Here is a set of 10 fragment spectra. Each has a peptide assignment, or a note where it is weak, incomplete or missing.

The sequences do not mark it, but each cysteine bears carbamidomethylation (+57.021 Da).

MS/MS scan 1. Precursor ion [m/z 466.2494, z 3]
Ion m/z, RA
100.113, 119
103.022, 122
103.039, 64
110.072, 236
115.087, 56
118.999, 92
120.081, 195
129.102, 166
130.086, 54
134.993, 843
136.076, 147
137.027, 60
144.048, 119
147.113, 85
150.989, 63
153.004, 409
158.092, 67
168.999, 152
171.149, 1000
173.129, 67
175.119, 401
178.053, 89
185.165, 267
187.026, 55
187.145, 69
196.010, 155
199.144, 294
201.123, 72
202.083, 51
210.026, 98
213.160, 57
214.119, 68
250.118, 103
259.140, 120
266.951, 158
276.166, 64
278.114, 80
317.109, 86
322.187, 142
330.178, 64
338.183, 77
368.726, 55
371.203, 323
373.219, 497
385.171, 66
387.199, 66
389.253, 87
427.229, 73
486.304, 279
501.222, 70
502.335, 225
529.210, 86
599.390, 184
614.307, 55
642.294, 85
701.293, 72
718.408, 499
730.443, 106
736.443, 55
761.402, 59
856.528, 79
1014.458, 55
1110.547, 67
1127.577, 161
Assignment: none found

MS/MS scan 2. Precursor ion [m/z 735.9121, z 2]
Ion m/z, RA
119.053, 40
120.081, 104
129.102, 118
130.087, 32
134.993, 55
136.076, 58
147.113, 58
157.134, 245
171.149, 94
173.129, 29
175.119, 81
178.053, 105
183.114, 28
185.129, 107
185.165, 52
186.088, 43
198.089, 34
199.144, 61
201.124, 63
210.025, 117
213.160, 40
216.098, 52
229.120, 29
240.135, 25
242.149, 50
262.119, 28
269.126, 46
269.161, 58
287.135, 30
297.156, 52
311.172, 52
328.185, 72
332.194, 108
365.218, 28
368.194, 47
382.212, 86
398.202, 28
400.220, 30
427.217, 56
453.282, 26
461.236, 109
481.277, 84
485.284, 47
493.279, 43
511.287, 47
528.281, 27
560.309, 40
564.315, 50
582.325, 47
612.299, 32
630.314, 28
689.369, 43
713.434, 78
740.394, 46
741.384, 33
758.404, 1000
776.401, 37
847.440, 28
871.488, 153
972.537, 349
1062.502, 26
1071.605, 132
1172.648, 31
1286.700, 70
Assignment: ALGGTVTIPTVEGQK
Assignment confidence: confident
Mods: none
Backbone bonds with an ion: 11 of 14
Peak assignments: {"y1": 147.113, "y3": 332.194, "y4": 461.236, "y5": 560.309, "y7": 758.404, "y8": 871.488, "y9": 972.537, "y10": 1071.605, "y11": 1172.648, "y13": 1286.700, "b2": 185.129, "b3": 242.149, "b5": 400.220, "y1-H2O": 129.102, "y1-NH3": 130.087, "y7-H2O": 740.394, "y7-NH3": 741.384, "b5-H2O": 382.212, "b6-H2O": 481.277, "b7-H2O": 582.325, "a2": 157.134, "internal-TV-CO": 173.129, "internal-TV-H2O": 183.114, "internal-GQ": 186.088, "internal-GGT-H2O": 198.089, "internal-TV": 201.124, "internal-GGT": 216.098, "internal-VE": 229.120, "internal-PTVE": 427.217, "internal-PTVEGQ": 612.299}

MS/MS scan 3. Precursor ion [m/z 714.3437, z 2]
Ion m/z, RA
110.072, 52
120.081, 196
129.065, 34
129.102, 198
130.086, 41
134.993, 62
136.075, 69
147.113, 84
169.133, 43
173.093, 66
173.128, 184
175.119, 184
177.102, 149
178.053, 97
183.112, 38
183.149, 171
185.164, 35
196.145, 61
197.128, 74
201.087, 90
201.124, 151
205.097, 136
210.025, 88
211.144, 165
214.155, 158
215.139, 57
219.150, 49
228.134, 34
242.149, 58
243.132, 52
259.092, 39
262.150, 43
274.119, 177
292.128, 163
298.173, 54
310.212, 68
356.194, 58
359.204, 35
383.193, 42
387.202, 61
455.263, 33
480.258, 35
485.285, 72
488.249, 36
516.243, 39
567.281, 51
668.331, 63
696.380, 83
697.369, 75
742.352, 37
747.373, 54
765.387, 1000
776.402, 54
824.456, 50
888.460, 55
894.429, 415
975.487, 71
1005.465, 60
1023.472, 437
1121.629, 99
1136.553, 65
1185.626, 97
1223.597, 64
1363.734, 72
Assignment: GFSLEEPTSFASR
Assignment confidence: confident
Mods: none
Backbone bonds with an ion: 10 of 12
Peak assignments: {"y1": 175.119, "y2": 262.150, "y4": 480.258, "y5": 567.281, "y6": 668.331, "y7": 765.387, "y7(2+)": 383.193, "y8": 894.429, "y9": 1023.472, "y10": 1136.553, "y11": 1223.597, "b2": 205.097, "b3": 292.128, "y7-H2O": 747.373, "y9-H2O": 1005.465, "b3-H2O": 274.119, "b4-H2O": 387.202, "b5-H2O": 516.243, "b7-H2O": 742.352, "a2": 177.102, "internal-SL-CO": 173.128, "internal-SL-H2O": 183.112, "internal-SL": 201.124, "internal-LE-CO": 215.139, "internal-LE": 243.132, "internal-EE": 259.092, "F immonium": 120.081}

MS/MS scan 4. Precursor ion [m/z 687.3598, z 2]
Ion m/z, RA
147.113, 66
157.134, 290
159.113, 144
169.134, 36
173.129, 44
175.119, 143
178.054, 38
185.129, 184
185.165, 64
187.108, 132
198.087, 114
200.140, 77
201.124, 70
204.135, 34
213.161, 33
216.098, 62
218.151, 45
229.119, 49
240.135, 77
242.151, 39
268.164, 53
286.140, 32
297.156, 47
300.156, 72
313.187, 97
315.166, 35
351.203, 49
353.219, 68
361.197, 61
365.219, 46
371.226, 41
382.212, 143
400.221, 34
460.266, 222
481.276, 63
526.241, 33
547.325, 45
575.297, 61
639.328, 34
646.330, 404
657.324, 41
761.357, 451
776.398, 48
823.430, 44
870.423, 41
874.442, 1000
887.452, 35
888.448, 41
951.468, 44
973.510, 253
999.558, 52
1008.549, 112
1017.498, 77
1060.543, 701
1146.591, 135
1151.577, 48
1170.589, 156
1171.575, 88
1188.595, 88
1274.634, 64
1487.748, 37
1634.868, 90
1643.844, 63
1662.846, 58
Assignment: VEKFNVEYFAK
Assignment confidence: fairly confident
Mods: none
Backbone bonds with an ion: 8 of 10
Peak assignments: {"y1": 147.113, "y2": 218.151, "y3": 365.219, "y5": 657.324, "y7": 870.423, "y8": 1017.498, "y10": 1274.634, "b2": 229.119, "y2-H2O": 200.140, "a2": 201.124}

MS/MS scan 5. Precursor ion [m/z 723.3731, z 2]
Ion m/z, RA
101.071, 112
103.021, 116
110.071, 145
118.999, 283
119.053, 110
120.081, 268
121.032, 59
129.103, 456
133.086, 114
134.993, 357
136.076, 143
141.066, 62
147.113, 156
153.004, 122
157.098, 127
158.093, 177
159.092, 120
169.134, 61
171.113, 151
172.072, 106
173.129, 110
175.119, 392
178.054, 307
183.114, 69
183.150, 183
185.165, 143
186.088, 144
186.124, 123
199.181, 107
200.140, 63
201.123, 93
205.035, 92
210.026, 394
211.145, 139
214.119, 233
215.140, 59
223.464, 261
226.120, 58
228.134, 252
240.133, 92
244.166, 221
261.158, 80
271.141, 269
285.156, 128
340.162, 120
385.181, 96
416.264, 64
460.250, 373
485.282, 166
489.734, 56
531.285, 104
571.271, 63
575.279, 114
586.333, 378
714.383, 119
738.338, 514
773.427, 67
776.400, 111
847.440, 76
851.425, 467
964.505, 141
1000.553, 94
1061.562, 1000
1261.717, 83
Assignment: (+43.01)-GLGNPLLYDGVER
Assignment confidence: leaning
Peak assignments: {"y1": 175.119, "y4": 460.250, "y5": 575.279, "y6": 738.338, "y7": 851.425, "y8": 964.505, "y9": 1061.562, "y9(2+)": 531.285, "b2": 214.119, "b3": 271.141, "b4": 385.181, "y1-NH3": 158.093, "a2": 186.124, "internal-LGN": 285.156, "Y immonium": 136.076}

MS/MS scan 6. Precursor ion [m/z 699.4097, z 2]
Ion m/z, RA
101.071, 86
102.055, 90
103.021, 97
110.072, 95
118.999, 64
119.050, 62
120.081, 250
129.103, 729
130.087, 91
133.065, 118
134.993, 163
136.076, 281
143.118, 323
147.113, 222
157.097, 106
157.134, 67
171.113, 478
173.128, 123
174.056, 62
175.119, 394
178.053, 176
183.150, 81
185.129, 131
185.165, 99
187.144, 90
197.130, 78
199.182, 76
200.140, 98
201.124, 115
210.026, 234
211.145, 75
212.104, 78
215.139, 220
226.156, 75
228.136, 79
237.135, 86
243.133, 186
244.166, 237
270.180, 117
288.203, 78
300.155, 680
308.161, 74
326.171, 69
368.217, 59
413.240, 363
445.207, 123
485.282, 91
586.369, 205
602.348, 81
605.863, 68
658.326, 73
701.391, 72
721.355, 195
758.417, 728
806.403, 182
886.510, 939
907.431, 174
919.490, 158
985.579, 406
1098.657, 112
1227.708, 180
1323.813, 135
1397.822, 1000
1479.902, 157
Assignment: GIELVKGDLNAIR
Assignment confidence: confident
Mods: none
Backbone bonds with an ion: 9 of 12
Peak assignments: {"y1": 175.119, "y2": 288.203, "y5": 586.369, "y6": 701.391, "y7": 758.417, "y8": 886.510, "y9": 985.579, "y10": 1098.657, "y11": 1227.708, "b2": 171.113, "b3": 300.155, "b4": 413.240, "a2": 143.118, "E immonium": 102.055}

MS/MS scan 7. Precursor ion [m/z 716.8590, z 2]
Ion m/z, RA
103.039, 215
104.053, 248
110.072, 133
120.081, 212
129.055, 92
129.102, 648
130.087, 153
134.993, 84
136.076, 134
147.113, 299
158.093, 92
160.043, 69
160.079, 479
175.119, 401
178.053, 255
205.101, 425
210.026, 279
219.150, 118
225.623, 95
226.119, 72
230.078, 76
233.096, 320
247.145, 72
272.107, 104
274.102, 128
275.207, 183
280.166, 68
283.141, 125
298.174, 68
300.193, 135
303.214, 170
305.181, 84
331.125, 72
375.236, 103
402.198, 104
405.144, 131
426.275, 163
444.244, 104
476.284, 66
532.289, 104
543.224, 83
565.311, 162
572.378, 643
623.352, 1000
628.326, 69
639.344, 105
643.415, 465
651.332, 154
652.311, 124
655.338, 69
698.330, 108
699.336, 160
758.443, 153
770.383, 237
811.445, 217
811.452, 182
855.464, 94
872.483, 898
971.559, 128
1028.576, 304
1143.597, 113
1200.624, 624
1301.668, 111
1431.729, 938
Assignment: MTGDGVNDAPSLKK
Assignment confidence: confident
Mods: none
Backbone bonds with an ion: 11 of 13
Peak assignments: {"y1": 147.113, "y2": 275.207, "y5": 572.378, "y6": 643.415, "y7": 758.443, "y8": 872.483, "y9": 971.559, "y10": 1028.576, "y11": 1143.597, "y12": 1200.624, "y13": 1301.668, "y13(2+)": 651.332, "b2": 233.096, "b4": 405.144, "y1-H2O": 129.102, "y1-NH3": 130.087, "y8-NH3": 855.464, "b3-H2O": 272.107, "b6-H2O": 543.224, "a2": 205.101, "internal-ND": 230.078, "internal-TGD": 274.102, "internal-PSL-H2O": 280.166, "internal-PSL": 298.174, "internal-TGDG": 331.125, "internal-PSLK": 426.275, "M immonium": 104.053}

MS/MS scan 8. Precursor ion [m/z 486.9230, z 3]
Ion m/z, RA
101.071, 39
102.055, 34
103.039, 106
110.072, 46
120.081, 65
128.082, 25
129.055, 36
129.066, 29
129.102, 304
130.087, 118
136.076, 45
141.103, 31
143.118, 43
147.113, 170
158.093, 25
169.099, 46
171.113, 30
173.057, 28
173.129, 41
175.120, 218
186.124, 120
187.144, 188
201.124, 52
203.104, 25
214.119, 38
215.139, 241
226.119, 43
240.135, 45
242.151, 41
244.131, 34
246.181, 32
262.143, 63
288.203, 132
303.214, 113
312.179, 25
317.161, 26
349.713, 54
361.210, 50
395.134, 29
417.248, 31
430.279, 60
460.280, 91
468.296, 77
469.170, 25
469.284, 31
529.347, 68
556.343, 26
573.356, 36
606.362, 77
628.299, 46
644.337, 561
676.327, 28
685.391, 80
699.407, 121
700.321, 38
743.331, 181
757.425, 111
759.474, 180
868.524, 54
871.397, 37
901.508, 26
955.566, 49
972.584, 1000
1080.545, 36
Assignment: (+43.01)-AERVEDQKVVDK
Assignment confidence: leaning
Peak assignments: {"y1": 147.113, "y2": 262.143, "y3": 361.210, "y4": 460.280, "b5": 628.299, "b6": 743.331, "b7": 871.397, "y1-H2O": 129.102, "y1-NH3": 130.087, "y2-H2O": 244.131, "y6-NH3": 699.407, "y6-H2O(2+)": 349.713, "b9-H2O": 1080.545, "Q immonium": 101.071, "E immonium": 102.055}

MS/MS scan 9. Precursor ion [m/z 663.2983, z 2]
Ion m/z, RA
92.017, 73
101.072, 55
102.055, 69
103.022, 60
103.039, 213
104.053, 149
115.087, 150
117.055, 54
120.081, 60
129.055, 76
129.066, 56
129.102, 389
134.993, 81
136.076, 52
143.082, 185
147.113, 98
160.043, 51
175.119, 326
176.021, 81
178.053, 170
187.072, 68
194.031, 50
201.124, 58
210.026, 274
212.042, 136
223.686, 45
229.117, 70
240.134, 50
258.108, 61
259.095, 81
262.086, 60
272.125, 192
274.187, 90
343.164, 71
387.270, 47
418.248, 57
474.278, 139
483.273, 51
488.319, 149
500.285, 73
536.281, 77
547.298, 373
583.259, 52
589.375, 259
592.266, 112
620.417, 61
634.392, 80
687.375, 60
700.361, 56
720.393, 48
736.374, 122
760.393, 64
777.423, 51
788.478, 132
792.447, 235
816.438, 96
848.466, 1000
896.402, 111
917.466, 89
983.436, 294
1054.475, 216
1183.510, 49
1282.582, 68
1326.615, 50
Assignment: (+43.01)-VEASCFDGNKR
Assignment confidence: fairly confident
Mods: carbamylation on the N-terminus
Backbone bonds with an ion: 7 of 10
Peak assignments: {"y1": 175.119, "y4": 474.278, "y6": 736.374, "y7": 896.402, "y8": 983.436, "y9": 1054.475, "y10": 1183.510, "y10(2+)": 592.266, "b1": 143.082, "b2": 272.125, "b3": 343.164, "y10-H2O(2+)": 583.259, "a1": 115.087, "E immonium": 102.055, "F immonium": 120.081}

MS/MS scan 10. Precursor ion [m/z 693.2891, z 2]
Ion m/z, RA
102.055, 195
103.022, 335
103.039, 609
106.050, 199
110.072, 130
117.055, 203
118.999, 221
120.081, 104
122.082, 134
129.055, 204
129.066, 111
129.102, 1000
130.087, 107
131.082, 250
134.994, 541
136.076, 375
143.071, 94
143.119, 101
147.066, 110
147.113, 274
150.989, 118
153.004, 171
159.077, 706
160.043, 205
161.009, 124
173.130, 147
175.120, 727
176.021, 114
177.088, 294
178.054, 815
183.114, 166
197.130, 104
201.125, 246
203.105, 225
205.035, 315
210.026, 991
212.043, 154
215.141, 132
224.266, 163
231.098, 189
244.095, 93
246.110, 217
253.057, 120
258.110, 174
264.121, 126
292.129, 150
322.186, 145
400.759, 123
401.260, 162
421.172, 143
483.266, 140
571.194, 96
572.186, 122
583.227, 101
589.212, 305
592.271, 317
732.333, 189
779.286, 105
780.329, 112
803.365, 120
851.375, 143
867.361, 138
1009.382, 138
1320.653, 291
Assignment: TEDNEYQEISAS
Assignment confidence: confident
Mods: none
Backbone bonds with an ion: 6 of 11
Peak assignments: {"y1": 106.050, "y2": 177.088, "y3": 264.121, "b2": 231.098, "b5": 589.212, "b8": 1009.382, "y2-H2O": 159.077, "y3-H2O": 246.110, "b5-H2O": 571.194, "b5-NH3": 572.186, "a2": 203.105, "internal-EYQ": 421.172, "E immonium": 102.055, "Y immonium": 136.076}

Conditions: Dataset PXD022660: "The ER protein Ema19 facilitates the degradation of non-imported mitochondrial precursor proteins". Species in the dataset: Chlamydomonas reinhardtii and Saccharomyces cerevisiae. The study asks how the ER membrane protein Ema19 affects the fate of mitochondrial precursor proteins that fail to be imported in yeast. The proteins were cleaved with trypsin. MS used: Q Exactive HF. Charge deconvolution was applied to those fragments whose charge was readable.